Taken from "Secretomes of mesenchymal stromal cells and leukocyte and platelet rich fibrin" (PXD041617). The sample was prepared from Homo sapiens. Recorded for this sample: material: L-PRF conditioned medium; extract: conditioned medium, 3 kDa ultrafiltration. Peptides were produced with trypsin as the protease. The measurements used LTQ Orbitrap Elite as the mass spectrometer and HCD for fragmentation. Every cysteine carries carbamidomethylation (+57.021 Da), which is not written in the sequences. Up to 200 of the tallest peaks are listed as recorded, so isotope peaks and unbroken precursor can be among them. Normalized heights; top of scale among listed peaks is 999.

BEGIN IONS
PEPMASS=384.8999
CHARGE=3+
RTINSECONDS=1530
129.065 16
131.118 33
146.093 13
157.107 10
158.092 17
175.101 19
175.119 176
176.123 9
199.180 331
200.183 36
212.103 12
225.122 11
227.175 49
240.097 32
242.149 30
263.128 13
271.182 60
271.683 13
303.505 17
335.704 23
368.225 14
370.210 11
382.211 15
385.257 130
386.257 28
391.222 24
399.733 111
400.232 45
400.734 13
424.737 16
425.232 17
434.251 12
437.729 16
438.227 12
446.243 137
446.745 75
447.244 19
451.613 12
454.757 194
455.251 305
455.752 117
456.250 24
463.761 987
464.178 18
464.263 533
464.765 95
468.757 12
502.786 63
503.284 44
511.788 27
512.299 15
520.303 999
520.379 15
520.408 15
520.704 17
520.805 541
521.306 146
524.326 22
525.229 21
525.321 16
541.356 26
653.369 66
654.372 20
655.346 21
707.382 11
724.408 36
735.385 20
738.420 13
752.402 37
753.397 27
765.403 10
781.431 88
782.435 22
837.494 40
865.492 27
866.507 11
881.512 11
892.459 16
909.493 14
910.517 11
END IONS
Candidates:
* LLQQERPIR | 0.99
Calculated monoisotopic mass: 1151.6775 Da | Mass error: +0.3 ppm | Species: Homo sapiens | Observed mass: 1151.678 Da | Termini: one end was not made by the enzyme
Annotated peaks:
y_1	175.119
y_4	541.356
y_4++	271.182
y_5++	335.704
y_6++	399.733
y_7++	463.761
y_8++	520.303
b_2	227.175
b_7	865.492
y_1-H2O	157.107
y_1-NH3	158.092
y_3-NH3	368.225
y_4-NH3	524.326
y_5-NH3	653.369
y_6-NH3	781.431
y_6-NH3++	391.222
y_7-NH3	909.493
y_7-H2O++	454.757
y_7-NH3++	455.251
y_8-NH3++	511.788
b_7-NH3++	424.737
a_2	199.180
a_7	837.494
int(LQ)	242.149
int(LQQ)	370.210
y_1 M+1	176.123
a_2 M+1	200.183
y_4++ M+1	271.683
y_6++ M+1	400.232
y_6++ M+2	400.734
y_7-NH3++ M+1	455.752
y_7-NH3++ M+2	456.250
y_7++ M+1	464.263
y_7++ M+2	464.765
y_5-NH3 M+1	654.372
y_6-NH3 M+1	782.435